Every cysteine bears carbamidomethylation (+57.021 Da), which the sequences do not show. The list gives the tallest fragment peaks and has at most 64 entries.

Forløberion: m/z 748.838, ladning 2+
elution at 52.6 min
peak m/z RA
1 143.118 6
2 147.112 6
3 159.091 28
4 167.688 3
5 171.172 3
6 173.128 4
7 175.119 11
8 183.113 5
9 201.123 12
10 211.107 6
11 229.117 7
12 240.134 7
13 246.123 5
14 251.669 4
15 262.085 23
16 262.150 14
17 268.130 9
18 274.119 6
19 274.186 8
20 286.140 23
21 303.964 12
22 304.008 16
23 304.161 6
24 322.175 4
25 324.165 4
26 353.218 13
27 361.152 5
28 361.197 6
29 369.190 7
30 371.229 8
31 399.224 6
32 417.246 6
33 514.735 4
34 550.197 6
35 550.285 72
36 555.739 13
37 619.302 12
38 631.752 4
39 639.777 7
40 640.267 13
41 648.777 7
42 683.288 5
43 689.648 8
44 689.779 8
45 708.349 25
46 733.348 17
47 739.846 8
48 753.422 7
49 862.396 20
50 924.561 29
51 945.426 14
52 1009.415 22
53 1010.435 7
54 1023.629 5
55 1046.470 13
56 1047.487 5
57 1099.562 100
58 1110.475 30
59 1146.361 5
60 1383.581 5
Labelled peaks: 175.12 [y1 +R], 304.16 [y2 +E], 417.25 [y3 +L], 619.30 [y5 +SD], 733.35 [y6 +N], 862.40 [y7 +E], 1009.42 [y8 +M(+15.99)], 1110.48 [y9 +T], 555.74 [y9(2+)], 648.78 [y10(2+) +W], 1383.58 [y11 +S], 201.12 [b2 +IS], 945.43 [y8-64], 1046.47 [y9-64], 639.78 [y10-18(2+)], 640.27 [y10-17(2+)], 683.29 [y11-18(2+)], 183.11 [b2-18], 369.19 [b3-18], 173.13 [a2], 159.09 [imm(W)]
Possible peptides:
#1 ISWTM(+15.99)ENSDLER, probability 0.99
Monoisotopic mass: 1495.6613 Da | Intensity explained: 34% | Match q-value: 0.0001 | From protein: Phytanoyl-CoA hydroxylase-interacting protein (PHYHIP, Q0VD34) | Protein positions: 22-33 | Species: Bos taurus | Order not fixed by the main ion series: S8-D9

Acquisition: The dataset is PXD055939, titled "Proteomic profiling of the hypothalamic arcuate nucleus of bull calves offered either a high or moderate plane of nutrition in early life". Source organism: Bos taurus. Digestion enzyme: trypsin. Fragmentation was carried out by HCD, with Q Exactive HF as the instrument.